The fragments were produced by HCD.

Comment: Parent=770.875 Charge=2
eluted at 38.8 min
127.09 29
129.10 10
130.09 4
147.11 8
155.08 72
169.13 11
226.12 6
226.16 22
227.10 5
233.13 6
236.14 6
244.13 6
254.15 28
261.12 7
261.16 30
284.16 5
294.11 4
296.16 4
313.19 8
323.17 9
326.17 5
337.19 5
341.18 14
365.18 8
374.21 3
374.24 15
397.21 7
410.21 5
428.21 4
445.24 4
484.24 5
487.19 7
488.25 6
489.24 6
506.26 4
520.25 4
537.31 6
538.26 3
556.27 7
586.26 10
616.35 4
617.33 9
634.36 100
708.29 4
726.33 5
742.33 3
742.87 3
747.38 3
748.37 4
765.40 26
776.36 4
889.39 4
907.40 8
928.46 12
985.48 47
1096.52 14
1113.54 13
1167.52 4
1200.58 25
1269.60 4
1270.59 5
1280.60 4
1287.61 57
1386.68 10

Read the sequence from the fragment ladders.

The neutral mass calculated from the precursor m/z 770.875 and charge 2+ is 1539.735 Da.

y series (read from the C-terminus; start 19.018, water plus a proton):
y1 147.11: +128.09 = K
y2 261.16: +114.05 = N
y3 374.24: +113.08 = L/I
y4 537.31: +163.07 = Y
y5 634.36: +97.05 = P
y6 765.40: +131.04 = M
y7 928.46: +163.06 = Y
y8 985.48: +57.02 = G
y9 1113.54: +128.06 = Q
y10 1200.58: +87.04 = S
y11 1287.61: +87.03 = S
y12 1386.68: +99.07 = V
Remainder from the last y ion to MH+: 154.06 = a mass that would fit G + P

The b series goes from the N-terminus, and its starting value is a proton (1.007):
b2 155.08: +154.07 = a mass that would fit G + P
b3 254.15: +99.07 = V
b4 341.18: +87.03 = S
b5 428.21: +87.03 = S
b6 556.27: +128.06 = Q
b8 776.36: +220.09 = a mass that would fit G + Y
b9 907.40: +131.04 = M
b11 1167.52: +260.12 = a mass that would fit L/I + M(+15.99), or P + Y
b12 1280.60: +113.08 = L/I
Last b ion to MH+ minus water: 242.13 = a mass that would fit E + L/I, or K + N

Result: (154.07 Da)VSSQGYMPYLNK, incomplete where a mass is shown. L = Leu or Ile.

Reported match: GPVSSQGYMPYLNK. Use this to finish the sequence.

154.07 = GP (calculated 154.074)
The peptide's calculated mass is 1539.739 Da.

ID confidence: 99%
Fragment assignments: 127.09 (a2), 129.10 (y1-H2O), 130.09 (y1-NH3), 147.11 (y1), 155.08 (b2), 226.16 (a3), 233.13 (internal PY-CO), 236.14 (b3-H2O), 244.13 (y2-NH3), 254.15 (b3), 261.12 (internal PY), 261.16 (y2), 284.16 (internal PVS), 313.19 (a4), 323.17 (b4-H2O), 341.18 (b4), 374.21 (internal PYL), 374.24 (y3), 410.21 (b5-H2O), 428.21 (b5), 488.25 (internal PYLN), 537.31 (y4), 538.26 (b6-H2O), 556.27 (b6), 617.33 (y5-NH3), 634.36 (y5), 748.37 (y6-NH3), 765.40 (y6), 776.36 (b8), 889.39 (b9-H2O), 907.40 (b9), 928.46 (y7), 985.48 (y8), 1096.52 (y9-NH3), 1113.54 (y9), 1167.52 (b11), 1200.58 (y10), 1269.60 (y11-H2O), 1270.59 (y11-H2O+i), 1280.60 (b12), 1287.61 (y11), 1386.68 (y12)